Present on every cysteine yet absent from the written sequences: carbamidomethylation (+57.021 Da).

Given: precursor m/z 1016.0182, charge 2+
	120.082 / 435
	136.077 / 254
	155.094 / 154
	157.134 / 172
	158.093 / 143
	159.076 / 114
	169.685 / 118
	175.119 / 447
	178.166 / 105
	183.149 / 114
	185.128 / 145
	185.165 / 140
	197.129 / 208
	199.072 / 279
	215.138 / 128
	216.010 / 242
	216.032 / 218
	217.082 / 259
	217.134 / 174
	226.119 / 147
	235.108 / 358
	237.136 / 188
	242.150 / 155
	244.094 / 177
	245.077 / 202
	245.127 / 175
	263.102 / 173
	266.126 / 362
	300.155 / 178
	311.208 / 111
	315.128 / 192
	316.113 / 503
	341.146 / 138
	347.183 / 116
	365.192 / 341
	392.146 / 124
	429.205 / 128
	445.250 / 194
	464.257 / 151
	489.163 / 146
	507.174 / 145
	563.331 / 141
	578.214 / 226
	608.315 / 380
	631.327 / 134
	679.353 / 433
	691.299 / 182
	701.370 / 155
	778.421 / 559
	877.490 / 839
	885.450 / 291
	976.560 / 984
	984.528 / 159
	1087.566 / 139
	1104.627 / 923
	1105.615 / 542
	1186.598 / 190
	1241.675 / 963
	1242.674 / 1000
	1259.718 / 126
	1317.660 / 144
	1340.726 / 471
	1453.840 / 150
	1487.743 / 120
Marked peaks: y12 M+1 1242.674, y10 976.560, y12 1241.675, y11 1104.627, y9 877.490, y8 778.421, int. N[Deamidated]EA 316.113, y1 175.119, imm F 120.082, y7 679.353, y6 608.315, int. HQ 266.126, a2 235.108, int. VHQ 365.192, int. N[Deamidated]E-28 217.082, imm Y 136.077, b5 578.214, int. N[Deamidated]E 245.077, y5 445.250, int. VH 237.136, b6 691.299, b2 263.102, int. AL-28 157.134, y14 1453.840, b4-18 489.163, b4 507.174, int. AL 185.128, y1-17 158.093, int. FN[Deamidated]E 392.146
Proposed peptide: DFN[Deamidated]EALVHQVVVAYAAGAR 95%
Chemical formula: C91H139N25O28; Calculated mass: 2030.0221 Da; Precursor mass error: -0.1 ppm; Matched intensity: 64%; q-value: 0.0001; Neutral mass: 2030.022 Da; Stretches of unproven order: D1-F2, N3-E4, A15-A18

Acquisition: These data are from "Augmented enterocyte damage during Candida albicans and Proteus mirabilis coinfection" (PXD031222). Species in the dataset: Candida albicans and Proteus mirabilis HI4320. Experimental condition: strain: HI4320; medium: KBM cell culture medium; treatment: none (unconditioned medium); time: 5 h. Protease used: trypsin. Source instrument: Q Exactive HF.